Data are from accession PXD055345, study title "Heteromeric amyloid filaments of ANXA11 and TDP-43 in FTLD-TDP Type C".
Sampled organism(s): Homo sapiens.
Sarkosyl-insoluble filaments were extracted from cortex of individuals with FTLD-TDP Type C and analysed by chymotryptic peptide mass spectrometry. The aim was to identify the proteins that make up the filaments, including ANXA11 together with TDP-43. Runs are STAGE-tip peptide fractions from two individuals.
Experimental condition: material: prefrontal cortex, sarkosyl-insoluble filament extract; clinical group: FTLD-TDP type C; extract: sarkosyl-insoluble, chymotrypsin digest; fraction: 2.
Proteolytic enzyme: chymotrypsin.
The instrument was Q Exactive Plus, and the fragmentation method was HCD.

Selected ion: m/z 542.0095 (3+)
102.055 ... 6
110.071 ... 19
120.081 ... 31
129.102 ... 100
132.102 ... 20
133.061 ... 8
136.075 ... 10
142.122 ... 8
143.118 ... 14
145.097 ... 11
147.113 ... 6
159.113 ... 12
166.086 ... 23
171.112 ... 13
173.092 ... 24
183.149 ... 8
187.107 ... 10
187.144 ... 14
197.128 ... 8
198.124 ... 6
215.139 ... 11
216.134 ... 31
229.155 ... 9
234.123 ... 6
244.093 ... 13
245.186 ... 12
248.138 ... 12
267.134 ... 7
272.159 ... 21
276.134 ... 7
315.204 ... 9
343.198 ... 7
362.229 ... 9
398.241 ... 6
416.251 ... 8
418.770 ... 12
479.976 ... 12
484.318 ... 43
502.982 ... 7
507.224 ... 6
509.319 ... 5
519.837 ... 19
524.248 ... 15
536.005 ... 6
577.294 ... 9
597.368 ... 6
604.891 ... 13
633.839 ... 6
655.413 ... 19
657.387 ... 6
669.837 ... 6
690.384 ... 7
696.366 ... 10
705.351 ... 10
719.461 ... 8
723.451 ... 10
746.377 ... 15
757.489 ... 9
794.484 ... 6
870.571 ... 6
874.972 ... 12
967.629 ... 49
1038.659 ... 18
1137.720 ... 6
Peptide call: VSKTAVAPIERVKLL
Estimated confidence: 99%
Modified residues: none
Formula: C74H134N20O20
Calculated monoisotopic mass: 1623.0083 Da
Intensity explained: 39%
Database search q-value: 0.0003
Order not fixed by the main ion series: V1-S2, A5-V6, E10-V12
What each peak is: 102.06 [imm E]; 132.10 [y1]; 159.11 [a2]; 187.11 [b2]; 187.14 [y3^2]; 245.19 [y2]; 272.16 [int(TAV)]; 315.20 [b3]; 343.20 [int(TAVA)]; 398.24 [b4-H2O]; 416.25 [b4]; 479.98 [y13^3]; 484.32 [y8^2]; 519.84 [y9^2]; 536.01 [p-H2O^3]; 604.89 [y11^2]; 655.41 [y12^2]; 657.39 [b7]; 719.46 [y13^2]; 723.45 [int(PIERVK)]; 757.49 [y6]; 870.57 [y7]; 967.63 [y8]; 1038.66 [y9]